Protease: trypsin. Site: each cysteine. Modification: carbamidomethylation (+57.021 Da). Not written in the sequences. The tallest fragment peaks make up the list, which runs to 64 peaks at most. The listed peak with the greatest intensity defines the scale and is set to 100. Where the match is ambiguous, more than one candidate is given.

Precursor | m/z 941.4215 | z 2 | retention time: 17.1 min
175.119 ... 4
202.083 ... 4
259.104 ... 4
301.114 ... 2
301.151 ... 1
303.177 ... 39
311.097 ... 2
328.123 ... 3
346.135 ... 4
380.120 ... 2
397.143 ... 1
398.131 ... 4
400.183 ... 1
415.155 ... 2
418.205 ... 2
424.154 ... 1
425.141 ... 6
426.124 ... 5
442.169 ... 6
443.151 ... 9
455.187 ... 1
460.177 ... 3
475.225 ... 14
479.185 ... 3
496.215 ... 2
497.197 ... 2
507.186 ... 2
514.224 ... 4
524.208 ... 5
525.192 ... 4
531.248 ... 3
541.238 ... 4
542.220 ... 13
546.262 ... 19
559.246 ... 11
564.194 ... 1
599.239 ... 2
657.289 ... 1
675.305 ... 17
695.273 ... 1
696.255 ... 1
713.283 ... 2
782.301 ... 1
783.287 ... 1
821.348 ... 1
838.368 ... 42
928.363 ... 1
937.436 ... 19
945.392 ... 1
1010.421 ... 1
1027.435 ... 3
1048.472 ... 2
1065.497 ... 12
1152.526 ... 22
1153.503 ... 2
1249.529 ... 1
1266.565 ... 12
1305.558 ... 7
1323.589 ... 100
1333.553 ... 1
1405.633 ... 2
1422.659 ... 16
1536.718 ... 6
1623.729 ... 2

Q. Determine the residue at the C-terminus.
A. Arginine, i.e. R.

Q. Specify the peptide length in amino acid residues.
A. It contains 18 residues.

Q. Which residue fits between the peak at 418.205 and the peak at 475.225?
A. The gap comes to 57.020. The residue that fits is glycine (G), residue mass 57.021.

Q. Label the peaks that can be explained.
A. 175.119 [y1]; 303.177 [y2]; 418.205 [y3]; 475.225 [y4]; 546.262 [y5]; 675.305 [y6]; 838.368 [y7]; 937.436 [y8]; 1065.497 [y9]; 1152.526 [y10]; 1266.565 [y11]; 1323.589 [y12]; 1422.659 [y13]; 1623.729 [y15]; 259.104 [b3]; 346.135 [b4]; 460.177 [b5]; 559.246 [b6]; 945.392 [b10]; 657.289 [y6-H2O]; 821.348 [y7-NH3]; 1048.472 [y9-NH3]; 1405.633 [y13-NH3]; 328.123 [b4-H2O]; 442.169 [b5-H2O]; 443.151 [b5-NH3]; 541.238 [b6-H2O]; 542.220 [b6-NH3]; 599.239 [b7-NH3]; 713.283 [b8-NH3]; 1027.435 [b11-NH3]; 531.248 [a6]; 202.083 [int. NS]; 301.114 [int. GDQ]; 301.151 [int. SNV]

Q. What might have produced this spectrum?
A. SGNSNVGNSQVYEAGDQR (99%)